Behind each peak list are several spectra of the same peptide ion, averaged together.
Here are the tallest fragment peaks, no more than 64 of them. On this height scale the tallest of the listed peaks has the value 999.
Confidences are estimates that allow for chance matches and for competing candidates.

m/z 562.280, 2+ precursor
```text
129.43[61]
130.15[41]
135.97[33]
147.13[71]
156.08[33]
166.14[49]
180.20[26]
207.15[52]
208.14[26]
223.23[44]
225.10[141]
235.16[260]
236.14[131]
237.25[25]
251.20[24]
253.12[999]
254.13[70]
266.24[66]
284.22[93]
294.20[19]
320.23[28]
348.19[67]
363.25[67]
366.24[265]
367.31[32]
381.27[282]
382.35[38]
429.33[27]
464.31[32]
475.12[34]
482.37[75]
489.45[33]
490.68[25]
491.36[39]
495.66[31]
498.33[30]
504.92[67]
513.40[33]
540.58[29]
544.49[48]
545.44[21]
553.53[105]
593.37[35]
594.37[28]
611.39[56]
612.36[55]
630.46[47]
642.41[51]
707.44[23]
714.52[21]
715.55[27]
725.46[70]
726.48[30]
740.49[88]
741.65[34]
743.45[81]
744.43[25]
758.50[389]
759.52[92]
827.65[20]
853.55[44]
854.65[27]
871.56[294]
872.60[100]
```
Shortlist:
1. DHIFETPHK [confident]
Modifications: none
Intensity explained: 76%
Order not shown by the fragments: D1-H2
Peak identities: {"130.15": "y1-NH3", "147.13": "y1", "225.10": "a2", "235.16": "b2-H2O", "253.12": "b2", "266.24": "y2-H2O", "284.22": "y2", "348.19": "b3-H2O", "366.24": "b3", "367.31": "b3 M+1", "381.27": "y3", "382.35": "y3 M+1", "464.31": "y4-H2O", "482.37": "y4", "513.40": "b4", "553.53": "precursor-H2O^2", "593.37": "y5-H2O", "611.39": "y5", "642.41": "b5", "725.46": "b6-H2O", "726.48": "b6-H2O M+1", "740.49": "y6-H2O", "741.65": "y6-H2O M+1", "743.45": "b6", "744.43": "b6 M+1", "758.50": "y6", "759.52": "y6 M+1", "853.55": "y7-H2O", "854.65": "y7-H2O M+1", "871.56": "y7", "872.60": "y7 M+1"}

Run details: Species: Zea mays. Fragmentation technique: HCD. The fragment scans are low resolution (about ±0.5 m/z).